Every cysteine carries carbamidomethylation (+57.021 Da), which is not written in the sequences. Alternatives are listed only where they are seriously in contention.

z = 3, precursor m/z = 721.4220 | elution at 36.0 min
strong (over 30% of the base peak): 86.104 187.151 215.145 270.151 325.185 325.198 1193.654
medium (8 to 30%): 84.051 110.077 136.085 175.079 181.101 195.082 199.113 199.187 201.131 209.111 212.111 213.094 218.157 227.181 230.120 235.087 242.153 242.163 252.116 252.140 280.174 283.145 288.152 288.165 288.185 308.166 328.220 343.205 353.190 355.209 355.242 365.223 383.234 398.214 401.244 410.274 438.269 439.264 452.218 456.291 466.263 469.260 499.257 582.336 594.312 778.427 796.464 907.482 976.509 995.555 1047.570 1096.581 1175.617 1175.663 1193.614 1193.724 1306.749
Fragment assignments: 218.157 y2 +AK; 355.209 y3 +H; 469.260 y4 +N; 582.336 y5 +L; 796.464 y7 +TL; 995.555 y9 +AQ; 1096.581 y10 +T; 1193.654 y11 +P; 1306.749 y12 +L; 288.152 b3 +SSL; 401.244 b4 +I; 201.131 y2-NH3; 452.218 y4-NH3; 778.427 y7-H2O; 907.482 y8-NH3; 1175.663 y11-H2O; 270.151 b3-H2O; 383.234 b4-H2O; 328.220 internal TLL; 499.257 internal PTAQT
What it could be: {"SSLILQTLLPTAQTLLNHAK": "high"}
PTMs: none | Theoretical neutral mass: 2161.2471 Da | Precursor mass error: -1.3 ppm | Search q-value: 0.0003 | Species: Helicobacter pylori | Residues whose order the peaks leave open: S1-L3, L5-L8, A12-Q13, T14-L15, A19-K20

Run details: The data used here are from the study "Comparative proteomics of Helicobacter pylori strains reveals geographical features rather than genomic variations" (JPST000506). Experimental condition: organism: Helicobacter pylori. Digestion: trypsin.